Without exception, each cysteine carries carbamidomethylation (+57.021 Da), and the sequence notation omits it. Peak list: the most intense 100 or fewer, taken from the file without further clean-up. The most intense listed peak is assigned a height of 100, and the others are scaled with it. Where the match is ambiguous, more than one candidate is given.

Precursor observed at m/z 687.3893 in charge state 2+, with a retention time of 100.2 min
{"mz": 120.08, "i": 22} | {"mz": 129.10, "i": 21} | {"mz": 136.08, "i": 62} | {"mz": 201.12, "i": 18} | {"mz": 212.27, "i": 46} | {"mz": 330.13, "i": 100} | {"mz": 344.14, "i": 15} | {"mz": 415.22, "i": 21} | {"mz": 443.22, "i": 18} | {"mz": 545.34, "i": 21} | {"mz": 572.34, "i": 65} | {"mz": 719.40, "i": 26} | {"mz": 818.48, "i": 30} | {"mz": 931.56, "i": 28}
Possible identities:
* VDDIIVFPQLSK - 0.90
PTMs: none
Chemical formula: C64H104N14O19
Monoisotopic mass: 1372.7602 Da
Mass error: +2.8 ppm
Intensity explained: 74%
Bonds covered: 5 of 11
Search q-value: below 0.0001
Neutral mass: 1372.764 Da
Residues the ladder does not order: V1-D3, P8-K12
Matched peaks:
| m/z | ion |
|---|---|
| 572.34 | y5 |
| 719.40 | y6 |
| 818.48 | y7 |
| 931.56 | y8 |
| 330.13 | b3 |
| 443.22 | b4 |
| 129.10 | y1-H2O |
| 415.22 | a4 |
| 201.12 | int(LS) |
| 344.14 | int(DDI) |
| 120.08 | F immonium |

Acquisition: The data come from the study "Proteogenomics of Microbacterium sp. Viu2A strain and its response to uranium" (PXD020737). The biological source of the sample is Microbacterium sp. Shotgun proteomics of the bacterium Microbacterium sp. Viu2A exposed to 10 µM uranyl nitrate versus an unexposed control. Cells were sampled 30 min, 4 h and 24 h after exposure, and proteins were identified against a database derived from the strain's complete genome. Conditions of this sample: strain: Viu2A. The peptides come from proteins digested with trypsin. The instrument used was Q Exactive HF.